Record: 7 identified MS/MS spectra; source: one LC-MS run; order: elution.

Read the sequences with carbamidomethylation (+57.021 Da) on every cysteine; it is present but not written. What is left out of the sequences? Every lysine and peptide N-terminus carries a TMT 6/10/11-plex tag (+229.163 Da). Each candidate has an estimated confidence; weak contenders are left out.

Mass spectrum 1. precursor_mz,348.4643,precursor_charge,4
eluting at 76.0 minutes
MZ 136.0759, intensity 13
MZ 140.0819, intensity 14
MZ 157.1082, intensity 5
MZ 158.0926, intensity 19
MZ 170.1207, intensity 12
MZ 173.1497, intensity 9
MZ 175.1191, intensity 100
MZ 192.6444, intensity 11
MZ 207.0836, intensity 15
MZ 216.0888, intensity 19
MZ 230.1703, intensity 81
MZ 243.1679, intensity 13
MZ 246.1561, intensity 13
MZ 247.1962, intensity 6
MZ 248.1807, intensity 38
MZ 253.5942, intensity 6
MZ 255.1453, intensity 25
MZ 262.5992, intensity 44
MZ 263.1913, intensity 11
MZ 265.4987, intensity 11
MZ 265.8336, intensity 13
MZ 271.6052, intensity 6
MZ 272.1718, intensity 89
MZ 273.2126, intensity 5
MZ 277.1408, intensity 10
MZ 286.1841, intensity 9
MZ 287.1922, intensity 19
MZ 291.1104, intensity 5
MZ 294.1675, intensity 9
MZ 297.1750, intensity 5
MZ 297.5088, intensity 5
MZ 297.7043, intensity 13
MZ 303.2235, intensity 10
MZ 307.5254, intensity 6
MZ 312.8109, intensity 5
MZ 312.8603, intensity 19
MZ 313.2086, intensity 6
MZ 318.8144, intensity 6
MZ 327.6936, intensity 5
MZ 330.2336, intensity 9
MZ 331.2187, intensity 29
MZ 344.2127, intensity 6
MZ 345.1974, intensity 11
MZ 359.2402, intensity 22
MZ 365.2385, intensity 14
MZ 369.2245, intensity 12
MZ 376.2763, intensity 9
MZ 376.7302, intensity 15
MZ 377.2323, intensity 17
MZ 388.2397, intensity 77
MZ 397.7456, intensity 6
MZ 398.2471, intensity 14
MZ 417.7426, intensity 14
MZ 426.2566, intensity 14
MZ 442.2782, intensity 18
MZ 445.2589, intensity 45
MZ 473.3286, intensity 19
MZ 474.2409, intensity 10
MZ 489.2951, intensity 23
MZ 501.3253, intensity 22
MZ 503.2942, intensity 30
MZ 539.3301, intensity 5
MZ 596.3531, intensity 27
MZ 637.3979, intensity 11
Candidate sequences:
#1 TGLHRGPGLPR as its M+1 isotope, confident
PTMs: only the fixed ones; Formula: C58[13C]4H105N20[15N]O15; Share of listed intensity explained: 61%; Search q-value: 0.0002; Protein's organism: Homo sapiens
Identified fragments: 175.1191 = y1, 272.1718 = y2, 230.1703 = whole tag, 388.2397 = b2, 445.2589 = y8^2, 503.2942 = b8^2, 331.2187 = b1, 596.3531 = y6, 255.1453 = y2-NH3, 501.3253 = b3, 158.0926 = y1-NH3, 473.3286 = a3, 442.2782 = y4, 377.2323 = y7^2 M+1, 376.7302 = y7^2, 417.7426 = b6-NH3^2, 398.2471 = b5^2 M+1, 426.2566 = b6^2, 265.8336 = b5^3 M+1, 265.4987 = b5^3, 303.2235 = a1, 294.1675 = internal-HR, 397.7456 = b5^2, 539.3301 = y5, 297.5088 = y8^3 M+1, 157.1082 = y1-H2O, 297.1750 = y8^3

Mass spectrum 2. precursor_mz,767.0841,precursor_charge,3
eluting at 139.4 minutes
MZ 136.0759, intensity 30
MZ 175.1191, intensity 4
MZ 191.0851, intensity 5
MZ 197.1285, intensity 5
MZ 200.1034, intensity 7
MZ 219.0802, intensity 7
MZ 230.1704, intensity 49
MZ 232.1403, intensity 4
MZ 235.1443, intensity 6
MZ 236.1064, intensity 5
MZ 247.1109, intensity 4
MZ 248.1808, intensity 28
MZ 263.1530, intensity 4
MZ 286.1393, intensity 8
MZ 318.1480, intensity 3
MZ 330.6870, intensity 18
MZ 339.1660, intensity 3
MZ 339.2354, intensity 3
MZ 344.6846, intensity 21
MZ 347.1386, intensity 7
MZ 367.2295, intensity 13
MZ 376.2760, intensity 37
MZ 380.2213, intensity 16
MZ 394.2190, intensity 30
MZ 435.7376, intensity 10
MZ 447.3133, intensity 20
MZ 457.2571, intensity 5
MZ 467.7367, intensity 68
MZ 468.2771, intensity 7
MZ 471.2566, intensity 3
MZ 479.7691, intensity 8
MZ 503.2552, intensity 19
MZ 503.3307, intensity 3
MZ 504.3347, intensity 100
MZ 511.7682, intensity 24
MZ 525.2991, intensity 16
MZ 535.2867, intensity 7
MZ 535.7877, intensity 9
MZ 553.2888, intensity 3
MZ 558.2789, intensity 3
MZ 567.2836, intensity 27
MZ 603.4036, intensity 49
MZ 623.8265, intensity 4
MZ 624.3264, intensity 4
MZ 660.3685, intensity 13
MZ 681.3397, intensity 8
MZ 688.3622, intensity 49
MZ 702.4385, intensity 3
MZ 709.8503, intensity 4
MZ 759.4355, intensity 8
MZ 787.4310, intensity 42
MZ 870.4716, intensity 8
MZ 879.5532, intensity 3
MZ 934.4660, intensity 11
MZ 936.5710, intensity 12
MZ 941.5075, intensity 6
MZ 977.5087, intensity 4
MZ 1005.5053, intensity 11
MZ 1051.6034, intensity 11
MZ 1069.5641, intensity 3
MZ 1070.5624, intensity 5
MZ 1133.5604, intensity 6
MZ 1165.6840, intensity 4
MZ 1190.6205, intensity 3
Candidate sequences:
#1 HTGYVM(ox)AQIDGLYVGAK as its M+2 isotope, confident
PTMs: oxidation on M6; Formula: C98[13C]8H167N23[15N]2O29S; Share of listed intensity explained: 81%; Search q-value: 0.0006; Protein's organism: Homo sapiens
Identified fragments: 504.3347 = y3, 467.7367 = b6^2, 603.4036 = y4, 230.1704 = whole tag, 688.3622 = b4, 787.4310 = b5, 376.2760 = y1, 136.0759 = Imm-Y, 394.2190 = b5^2, 567.2836 = b8^2, 344.6846 = b4^2, 447.3133 = y2, 503.2552 = b7^2, 525.2991 = b3, 660.3685 = a4, 367.2295 = b1, 936.5710 = y7, 1051.6034 = y8, 934.4660 = b6, 1005.5053 = b7, 759.4355 = a5, 286.1393 = internal-IDG, 870.4716 = b6-CH4SO, 681.3397 = b10^2, 200.1034 = internal-AQ, 347.1386 = internal-M(ox)AQ, 219.0802 = internal-M(ox)A, 468.2771 = b2, 941.5075 = b7-CH4SO, 1133.5604 = b8, 191.0851 = internal-M(ox)A-CO, 1070.5624 = b8-CH4SO M+1, 263.1530 = b3^2, 624.3264 = b9^2 M+1, 977.5087 = a7, 709.8503 = b11^2, 247.1109 = internal-VM(ox), 623.8265 = b9^2, 879.5532 = y6, 1069.5641 = b8-CH4SO, 558.2789 = b8-H2O^2, 339.2354 = a1, 318.1480 = internal-VM(ox)A

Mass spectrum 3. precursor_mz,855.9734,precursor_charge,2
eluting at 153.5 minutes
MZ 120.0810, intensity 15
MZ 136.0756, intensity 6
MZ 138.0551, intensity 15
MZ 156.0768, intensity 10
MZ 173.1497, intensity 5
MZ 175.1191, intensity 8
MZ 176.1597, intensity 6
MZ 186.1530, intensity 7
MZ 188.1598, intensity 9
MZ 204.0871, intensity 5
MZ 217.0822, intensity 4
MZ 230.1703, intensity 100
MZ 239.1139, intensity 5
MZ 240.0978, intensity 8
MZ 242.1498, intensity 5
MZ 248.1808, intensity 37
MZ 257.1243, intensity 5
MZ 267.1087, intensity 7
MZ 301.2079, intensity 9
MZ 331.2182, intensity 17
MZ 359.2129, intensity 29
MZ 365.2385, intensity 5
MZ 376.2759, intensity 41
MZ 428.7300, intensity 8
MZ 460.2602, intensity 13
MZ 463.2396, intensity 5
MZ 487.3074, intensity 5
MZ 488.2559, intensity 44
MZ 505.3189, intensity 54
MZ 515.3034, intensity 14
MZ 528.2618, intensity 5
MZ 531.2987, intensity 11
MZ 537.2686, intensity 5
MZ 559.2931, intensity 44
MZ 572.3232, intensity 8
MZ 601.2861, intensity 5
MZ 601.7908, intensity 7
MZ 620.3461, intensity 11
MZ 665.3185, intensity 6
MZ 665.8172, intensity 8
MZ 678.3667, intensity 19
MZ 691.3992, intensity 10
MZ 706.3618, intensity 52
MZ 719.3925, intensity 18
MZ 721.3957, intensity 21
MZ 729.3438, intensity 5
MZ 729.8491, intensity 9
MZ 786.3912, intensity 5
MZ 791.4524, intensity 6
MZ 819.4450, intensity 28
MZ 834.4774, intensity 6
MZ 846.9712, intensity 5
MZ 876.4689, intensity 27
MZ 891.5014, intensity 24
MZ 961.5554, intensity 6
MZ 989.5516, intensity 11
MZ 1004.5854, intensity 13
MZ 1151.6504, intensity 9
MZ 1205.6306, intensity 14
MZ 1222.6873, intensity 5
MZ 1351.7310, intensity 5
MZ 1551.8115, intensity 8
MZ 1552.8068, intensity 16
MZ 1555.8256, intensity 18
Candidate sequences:
#1 EEAFLGITDEK as its M+1 isotope, confident
PTMs: only the fixed ones; Formula: C71[13C]8H126N14[15N]2O25; Share of listed intensity explained: 67%; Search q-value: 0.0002; Protein's organism: Homo sapiens
Identified fragments: 230.1703 = whole tag, 505.3189 = y2, 706.3618 = b4, 488.2559 = b2, 559.2931 = b3, 376.2759 = y1, 359.2129 = b1, 819.4450 = b5, 876.4689 = b6, 891.5014 = y6, 721.3957 = y4, 678.3667 = a4, 331.2182 = a1, 120.0810 = Imm-F, 1205.6306 = b9, 1004.5854 = y7, 460.2602 = a2, 620.3461 = y3, 989.5516 = b7, 531.2987 = a3, 1151.6504 = y8, 961.5554 = a7, 791.4524 = a5, 834.4774 = y5, 1351.7310 = y10, 1222.6873 = y9, 487.3074 = y2-H2O, 217.0822 = internal-TD

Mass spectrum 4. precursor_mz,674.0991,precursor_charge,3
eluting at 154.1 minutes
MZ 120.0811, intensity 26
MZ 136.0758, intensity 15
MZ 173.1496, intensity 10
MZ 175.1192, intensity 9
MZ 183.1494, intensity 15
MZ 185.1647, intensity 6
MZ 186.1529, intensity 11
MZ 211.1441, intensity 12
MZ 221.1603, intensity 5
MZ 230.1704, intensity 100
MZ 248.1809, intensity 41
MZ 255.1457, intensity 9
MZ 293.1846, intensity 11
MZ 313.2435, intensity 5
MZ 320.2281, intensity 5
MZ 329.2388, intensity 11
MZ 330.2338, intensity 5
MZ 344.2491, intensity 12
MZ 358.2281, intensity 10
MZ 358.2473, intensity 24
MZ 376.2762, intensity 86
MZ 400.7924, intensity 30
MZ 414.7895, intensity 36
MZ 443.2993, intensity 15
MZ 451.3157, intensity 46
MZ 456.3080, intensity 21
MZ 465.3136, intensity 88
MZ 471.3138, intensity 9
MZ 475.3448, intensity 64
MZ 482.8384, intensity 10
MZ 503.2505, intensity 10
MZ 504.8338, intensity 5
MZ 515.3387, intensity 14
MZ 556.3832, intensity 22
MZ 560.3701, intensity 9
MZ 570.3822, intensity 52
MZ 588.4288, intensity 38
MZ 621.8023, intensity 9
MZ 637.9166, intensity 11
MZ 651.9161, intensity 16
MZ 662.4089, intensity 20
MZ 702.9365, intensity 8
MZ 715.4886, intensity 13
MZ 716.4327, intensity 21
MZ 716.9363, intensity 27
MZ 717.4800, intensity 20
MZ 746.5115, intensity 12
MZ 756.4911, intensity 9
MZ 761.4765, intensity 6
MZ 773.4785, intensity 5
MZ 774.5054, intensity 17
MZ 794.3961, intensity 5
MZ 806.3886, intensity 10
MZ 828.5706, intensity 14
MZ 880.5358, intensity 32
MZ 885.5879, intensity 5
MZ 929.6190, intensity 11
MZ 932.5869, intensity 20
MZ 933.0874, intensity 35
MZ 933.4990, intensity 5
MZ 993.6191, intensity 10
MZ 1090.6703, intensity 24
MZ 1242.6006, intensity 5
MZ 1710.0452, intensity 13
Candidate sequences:
#1 QKLTPLYELVK as its M+1 isotope, confident
PTMs: only the fixed ones; Formula: C87[13C]12H166N17[15N]3O23; Share of listed intensity explained: 58%; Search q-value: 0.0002; Protein's organism: Homo sapiens
Identified fragments: 230.1704 = whole tag, 465.3136 = b4^2, 376.2762 = y1, 475.3448 = y2, 570.3822 = b6^2, 588.4288 = y3, 414.7895 = b3^2, 880.5358 = y5, 716.9363 = b8^2 M+1, 358.2473 = b2^2, 1090.6703 = y7, 716.4327 = b8^2, 456.3080 = b4-H2O^2, 651.9161 = b7^2, 136.0758 = Imm-Y, 183.1494 = internal-PL-CO, 828.5706 = b3, 715.4886 = b2, 211.1441 = internal-PL, 929.6190 = b4, 503.2505 = internal-PLYE, 358.2281 = b1, 993.6191 = y6, 330.2338 = a1, 504.8338 = b5-H2O^2

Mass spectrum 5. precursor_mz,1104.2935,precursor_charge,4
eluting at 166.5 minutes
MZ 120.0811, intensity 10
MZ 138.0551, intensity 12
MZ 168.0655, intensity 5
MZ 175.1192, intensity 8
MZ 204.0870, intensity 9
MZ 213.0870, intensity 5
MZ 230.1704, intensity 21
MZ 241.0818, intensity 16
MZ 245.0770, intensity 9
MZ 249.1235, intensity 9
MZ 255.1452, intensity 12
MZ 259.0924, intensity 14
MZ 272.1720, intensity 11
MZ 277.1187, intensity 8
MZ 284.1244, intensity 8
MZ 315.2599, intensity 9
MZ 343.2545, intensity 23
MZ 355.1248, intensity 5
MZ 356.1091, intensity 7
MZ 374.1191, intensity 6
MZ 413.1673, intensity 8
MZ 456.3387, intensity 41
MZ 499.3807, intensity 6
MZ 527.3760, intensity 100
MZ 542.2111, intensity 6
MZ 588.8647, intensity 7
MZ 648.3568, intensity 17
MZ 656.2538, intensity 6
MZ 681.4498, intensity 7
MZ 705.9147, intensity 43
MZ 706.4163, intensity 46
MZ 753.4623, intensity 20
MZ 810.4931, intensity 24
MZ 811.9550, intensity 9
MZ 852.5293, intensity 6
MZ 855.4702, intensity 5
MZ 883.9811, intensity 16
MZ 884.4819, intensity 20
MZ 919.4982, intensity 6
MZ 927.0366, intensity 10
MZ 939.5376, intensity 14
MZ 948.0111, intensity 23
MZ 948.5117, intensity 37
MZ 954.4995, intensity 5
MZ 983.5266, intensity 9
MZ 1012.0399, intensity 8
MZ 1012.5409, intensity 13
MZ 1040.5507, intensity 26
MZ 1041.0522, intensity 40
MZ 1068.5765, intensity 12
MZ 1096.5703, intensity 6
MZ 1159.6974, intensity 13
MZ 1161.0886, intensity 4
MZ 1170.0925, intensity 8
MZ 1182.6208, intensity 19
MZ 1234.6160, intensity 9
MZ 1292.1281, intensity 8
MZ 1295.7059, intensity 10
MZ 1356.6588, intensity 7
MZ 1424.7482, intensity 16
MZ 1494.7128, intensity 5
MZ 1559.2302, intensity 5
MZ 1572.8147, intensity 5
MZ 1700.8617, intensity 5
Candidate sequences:
#1 ILAPGEEENLEFEEDEEEGGAGAGSPDSFPARVPGTLLPR as its M+3 isotope, confident
PTMs: only the fixed ones; Formula: C189[13C]4H297N48[15N]O69; Share of listed intensity explained: 87%; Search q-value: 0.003; Protein's organism: Homo sapiens
Identified fragments: 527.3760 = b3, 706.4163 = y13^2 M+1, 705.9147 = y13^2, 456.3387 = b2, 1041.0522 = y22^2 M+1, 948.5117 = y19^2 M+1, 1040.5507 = y22^2, 810.4931 = b6, 948.0111 = y19^2, 343.2545 = b1, 230.1704 = whole tag, 753.4623 = y7, 884.4819 = y17^2 M+1, 1182.6208 = b9, 883.9811 = y17^2, 1424.7482 = b11, 241.0818 = internal-EE-H2O, 939.5376 = b7, 259.0924 = internal-EE, 1012.5409 = y21^2 M+1, 1159.6974 = y11-NH3, 255.1452 = y2-NH3, 1068.5765 = b8, 272.1720 = y2, 1295.7059 = b10, 120.0811 = Imm-F, 315.2599 = a1, 811.9550 = y15^2, 249.1235 = internal-EF-CO, 983.5266 = y20^2, 245.0770 = internal-ED, 1012.0399 = y21^2, 284.1244 = internal-PGE, 175.1192 = y1, 413.1673 = internal-PGEE, 277.1187 = internal-EF, 356.1091 = internal-EED-H2O, 588.8647 = y11^2, 681.4498 = b5, 852.5293 = y8, 656.2538 = internal-PGEEEN, 542.2111 = internal-PGEEE, 919.4982 = y18^2, 499.3807 = a3, 374.1191 = internal-EED, 213.0870 = internal-PD, 855.4702 = y16^2, 1700.8617 = b13, 1161.0886 = y24-NH3^2

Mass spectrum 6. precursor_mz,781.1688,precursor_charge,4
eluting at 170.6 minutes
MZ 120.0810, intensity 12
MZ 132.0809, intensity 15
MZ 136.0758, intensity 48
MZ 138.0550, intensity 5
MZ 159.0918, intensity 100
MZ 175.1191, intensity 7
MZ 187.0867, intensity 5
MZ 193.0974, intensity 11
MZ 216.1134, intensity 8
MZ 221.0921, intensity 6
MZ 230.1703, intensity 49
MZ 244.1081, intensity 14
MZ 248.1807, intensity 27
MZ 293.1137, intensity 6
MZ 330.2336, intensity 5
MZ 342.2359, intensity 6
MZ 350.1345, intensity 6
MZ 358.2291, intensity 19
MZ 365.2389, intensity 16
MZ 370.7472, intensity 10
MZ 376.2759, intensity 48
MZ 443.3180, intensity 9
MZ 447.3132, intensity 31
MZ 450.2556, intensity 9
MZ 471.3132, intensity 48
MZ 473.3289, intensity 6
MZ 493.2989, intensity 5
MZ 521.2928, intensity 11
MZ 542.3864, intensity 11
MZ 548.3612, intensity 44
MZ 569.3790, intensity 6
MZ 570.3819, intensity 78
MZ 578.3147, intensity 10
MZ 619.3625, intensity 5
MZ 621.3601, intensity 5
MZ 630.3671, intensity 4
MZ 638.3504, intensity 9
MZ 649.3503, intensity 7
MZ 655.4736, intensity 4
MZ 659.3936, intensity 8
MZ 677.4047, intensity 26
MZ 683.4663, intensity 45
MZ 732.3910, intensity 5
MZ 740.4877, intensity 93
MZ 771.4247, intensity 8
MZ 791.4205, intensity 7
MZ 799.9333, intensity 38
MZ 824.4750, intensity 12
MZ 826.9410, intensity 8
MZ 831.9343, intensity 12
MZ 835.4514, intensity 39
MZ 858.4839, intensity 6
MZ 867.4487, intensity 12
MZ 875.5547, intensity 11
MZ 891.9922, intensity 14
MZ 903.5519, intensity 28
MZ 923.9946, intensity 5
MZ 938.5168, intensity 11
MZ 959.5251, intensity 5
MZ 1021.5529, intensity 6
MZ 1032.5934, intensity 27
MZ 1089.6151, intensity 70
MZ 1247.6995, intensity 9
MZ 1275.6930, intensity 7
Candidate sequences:
#1 GALVLGYEGWLAGYQMNFETAKSR as its M+2 isotope, probable
PTMs: only the fixed ones; Formula: C137[13C]8H221N33[15N]2O39S; Share of listed intensity explained: 60%; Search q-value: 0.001; Protein's organism: Homo sapiens
Identified fragments: 159.0918 = Imm-W, 740.4877 = b6, 570.3819 = b4, 1089.6151 = b9, 230.1703 = whole tag, 471.3132 = b3, 136.0758 = Imm-Y, 683.4663 = b5, 903.5519 = b7, 1032.5934 = b8, 358.2291 = b2, 244.1081 = internal-GW, 120.0810 = Imm-F, 875.5547 = a7, 193.0974 = internal-GY-CO, 542.3864 = a4, 1247.6995 = a10, 443.3180 = a3, 659.3936 = internal-ETAK, 216.1134 = internal-GW-CO, 175.1191 = y1, 1275.6930 = b10, 350.1345 = internal-GYE, 293.1137 = internal-YE, 221.0921 = internal-GY, 330.2336 = a2, 655.4736 = a5

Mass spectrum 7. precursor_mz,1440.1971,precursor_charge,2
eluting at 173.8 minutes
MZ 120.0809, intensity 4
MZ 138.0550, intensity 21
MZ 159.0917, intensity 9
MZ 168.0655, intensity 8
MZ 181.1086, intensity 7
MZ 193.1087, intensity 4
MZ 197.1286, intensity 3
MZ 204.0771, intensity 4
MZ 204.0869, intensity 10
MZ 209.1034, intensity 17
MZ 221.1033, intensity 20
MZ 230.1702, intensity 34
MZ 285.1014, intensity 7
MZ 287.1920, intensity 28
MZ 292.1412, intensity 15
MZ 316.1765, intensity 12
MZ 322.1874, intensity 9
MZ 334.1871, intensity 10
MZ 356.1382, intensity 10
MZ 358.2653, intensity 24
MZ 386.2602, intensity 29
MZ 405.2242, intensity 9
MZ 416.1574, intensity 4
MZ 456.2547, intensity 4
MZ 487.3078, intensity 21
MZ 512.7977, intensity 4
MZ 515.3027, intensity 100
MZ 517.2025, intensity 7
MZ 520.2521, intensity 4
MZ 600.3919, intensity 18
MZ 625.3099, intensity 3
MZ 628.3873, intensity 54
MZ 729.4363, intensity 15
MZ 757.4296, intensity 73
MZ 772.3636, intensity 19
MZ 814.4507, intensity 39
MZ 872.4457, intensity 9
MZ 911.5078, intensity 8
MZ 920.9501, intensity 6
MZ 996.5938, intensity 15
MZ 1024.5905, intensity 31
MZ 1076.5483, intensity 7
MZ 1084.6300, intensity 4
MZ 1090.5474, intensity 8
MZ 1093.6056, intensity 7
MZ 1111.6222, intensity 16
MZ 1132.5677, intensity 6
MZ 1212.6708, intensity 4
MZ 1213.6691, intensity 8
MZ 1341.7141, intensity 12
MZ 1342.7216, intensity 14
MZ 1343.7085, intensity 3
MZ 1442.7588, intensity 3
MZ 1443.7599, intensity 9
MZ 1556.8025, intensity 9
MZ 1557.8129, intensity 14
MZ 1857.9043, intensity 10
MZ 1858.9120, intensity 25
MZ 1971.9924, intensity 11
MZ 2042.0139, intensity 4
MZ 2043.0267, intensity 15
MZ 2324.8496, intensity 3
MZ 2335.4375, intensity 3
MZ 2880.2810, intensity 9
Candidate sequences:
#1 GVEIEGPLSTETNWDIAHM(ox)ISGFE as its M+2 isotope, confident
PTMs: oxidation on M19; Formula: C124[13C]4H194N29[15N]O43S; Share of listed intensity explained: 78%; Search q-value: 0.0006; Protein's organism: Homo sapiens
Identified fragments: 515.3027 = b3, 757.4296 = b5, 628.3873 = b4, 814.4507 = b6, 230.1702 = whole tag, 1024.5905 = b8, 386.2602 = b2, 287.1920 = b1, 1858.9120 = b15 M+1, 358.2653 = a2, 487.3078 = a3, 772.3636 = y7-CH4SO, 600.3919 = a4, 209.1034 = internal-AH, 1111.6222 = b9, 2043.0267 = b17 M+1, 729.4363 = a5, 996.5938 = a8, 1557.8129 = b13 M+1, 1342.7216 = b11 M+1, 1341.7141 = b11, 1857.9043 = b15, 356.1382 = internal-AHM(ox), 159.0917 = Imm-W, 322.1874 = internal-IAH, 1556.8025 = b13, 1443.7599 = b12 M+1, 1213.6691 = b10 M+1, 911.5078 = b7, 1093.6056 = b9-H2O, 285.1014 = internal-HM(ox), 517.2025 = internal-TNWD, 181.1086 = internal-AH-CO, 120.0809 = Imm-F, 2042.0139 = b17, 416.1574 = internal-NWD, 1212.6708 = b10, 1442.7588 = b12

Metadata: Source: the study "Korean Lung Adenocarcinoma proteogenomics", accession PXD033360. Species: Homo sapiens. Conditions of this sample: material: lung tissue; clinical group: never-smoker lung adenocarcinoma without EGFR or ALK alteration; extract: tryptic peptides, high-pH reversed-phase fraction, global proteome; fraction: 1. The peptides come from proteins digested with trypsin. Fragmentation was carried out by HCD, with Q Exactive as the instrument.